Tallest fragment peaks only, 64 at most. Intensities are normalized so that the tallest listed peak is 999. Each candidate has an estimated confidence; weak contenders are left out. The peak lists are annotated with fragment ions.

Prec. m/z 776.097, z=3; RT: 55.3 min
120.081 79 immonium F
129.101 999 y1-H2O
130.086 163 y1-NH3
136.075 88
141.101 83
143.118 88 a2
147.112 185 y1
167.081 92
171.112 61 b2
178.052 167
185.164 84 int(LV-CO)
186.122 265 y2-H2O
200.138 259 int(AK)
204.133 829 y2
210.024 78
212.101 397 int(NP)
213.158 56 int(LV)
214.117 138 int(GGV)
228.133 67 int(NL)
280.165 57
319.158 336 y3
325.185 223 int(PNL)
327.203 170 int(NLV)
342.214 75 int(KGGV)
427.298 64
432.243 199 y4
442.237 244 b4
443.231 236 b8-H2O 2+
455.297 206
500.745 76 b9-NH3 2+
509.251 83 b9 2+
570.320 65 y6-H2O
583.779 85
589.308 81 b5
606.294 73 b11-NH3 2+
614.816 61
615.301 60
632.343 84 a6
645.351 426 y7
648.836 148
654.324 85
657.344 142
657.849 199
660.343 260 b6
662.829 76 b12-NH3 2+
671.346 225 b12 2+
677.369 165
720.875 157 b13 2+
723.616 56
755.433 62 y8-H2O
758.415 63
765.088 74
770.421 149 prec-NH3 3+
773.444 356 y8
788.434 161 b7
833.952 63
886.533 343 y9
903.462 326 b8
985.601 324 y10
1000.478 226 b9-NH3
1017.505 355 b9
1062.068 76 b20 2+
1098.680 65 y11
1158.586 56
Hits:
#1 GLRDFAKDNPNLVIKGGVLDGK | 0.99
Calculated mass: 2325.2805 Da
From protein: Large ribosomal subunit protein uL10 (rplJ, P41103)
Residues: 92-113
Protein's organism: Streptomyces coelicolor
Order taken from the database: G1-L2, R3-D4, P10-N11, G16-V18

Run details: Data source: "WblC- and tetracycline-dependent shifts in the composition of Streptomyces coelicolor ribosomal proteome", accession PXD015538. Sample: Streptomyces coelicolor A3(2). Sample details: strain: A3(2); material: 70S ribosome fraction; genotype: wild type; treatment: untreated. The digestion used trypsin. Fragmentation was carried out by HCD, with Q Exactive as the instrument.